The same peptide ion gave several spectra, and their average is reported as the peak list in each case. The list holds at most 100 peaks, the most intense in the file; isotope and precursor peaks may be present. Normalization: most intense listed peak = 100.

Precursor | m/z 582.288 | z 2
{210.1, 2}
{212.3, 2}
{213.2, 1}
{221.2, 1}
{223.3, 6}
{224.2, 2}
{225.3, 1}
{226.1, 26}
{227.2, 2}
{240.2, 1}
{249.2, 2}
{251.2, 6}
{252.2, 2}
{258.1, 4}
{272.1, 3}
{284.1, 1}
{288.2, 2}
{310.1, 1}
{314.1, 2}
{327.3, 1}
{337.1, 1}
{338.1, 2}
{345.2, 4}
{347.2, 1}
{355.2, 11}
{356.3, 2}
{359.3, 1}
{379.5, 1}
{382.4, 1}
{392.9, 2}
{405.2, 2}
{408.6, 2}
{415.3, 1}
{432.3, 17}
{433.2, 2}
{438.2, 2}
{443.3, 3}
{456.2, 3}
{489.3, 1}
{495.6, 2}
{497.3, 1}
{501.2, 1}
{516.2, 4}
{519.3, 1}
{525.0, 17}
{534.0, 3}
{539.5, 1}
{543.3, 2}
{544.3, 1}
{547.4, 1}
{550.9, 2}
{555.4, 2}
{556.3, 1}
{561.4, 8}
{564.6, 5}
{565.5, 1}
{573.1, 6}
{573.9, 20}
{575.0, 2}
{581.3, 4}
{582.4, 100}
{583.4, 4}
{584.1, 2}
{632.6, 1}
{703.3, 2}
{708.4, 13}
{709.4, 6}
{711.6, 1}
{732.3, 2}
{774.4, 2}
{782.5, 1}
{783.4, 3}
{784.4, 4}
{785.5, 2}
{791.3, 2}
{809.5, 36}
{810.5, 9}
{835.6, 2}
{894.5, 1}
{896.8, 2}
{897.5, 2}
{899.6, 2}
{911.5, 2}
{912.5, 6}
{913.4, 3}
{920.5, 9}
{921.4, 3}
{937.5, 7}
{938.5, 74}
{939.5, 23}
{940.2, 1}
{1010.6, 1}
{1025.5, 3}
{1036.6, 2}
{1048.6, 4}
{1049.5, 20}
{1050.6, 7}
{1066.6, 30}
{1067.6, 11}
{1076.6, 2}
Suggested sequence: PQETFESGIR (0.99)
Mods: none
Theoretical neutral mass: 1162.5619 Da
Intensity explained: 54%
Bonds covered: 8 of 9
From protein: dTDP-glucose 4,6-dehydratase 1 (rfbB, P37759)
Location: 319-328
Order not fixed by the main ion series: I9-R10
Assignments: 226.1 b2 | 288.2 y2 | 338.1 b3-NH3 | 345.2 y3 | 355.2 b3 | 356.3 b3 iso1 | 432.3 y4 | 433.2 y4 iso1 | 438.2 b4-H2O | 525.0 y9-H2O++ | 543.3 y5-H2O | 561.4 y5 | 708.4 y6 | 709.4 y6 iso1 | 809.5 y7 | 810.5 y7 iso1 | 920.5 y8-H2O | 938.5 y8 | 939.5 y8 iso1 | 1048.6 y9-H2O | 1049.5 y9-NH3 | 1050.6 y9-NH3 iso1 | 1066.6 y9 | 1067.6 y9 iso1

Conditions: The origin of the sample is Escherichia coli. Precursor fragmentation: HCD. Fragments were measured at unit resolution, so match them within 0.5 m/z.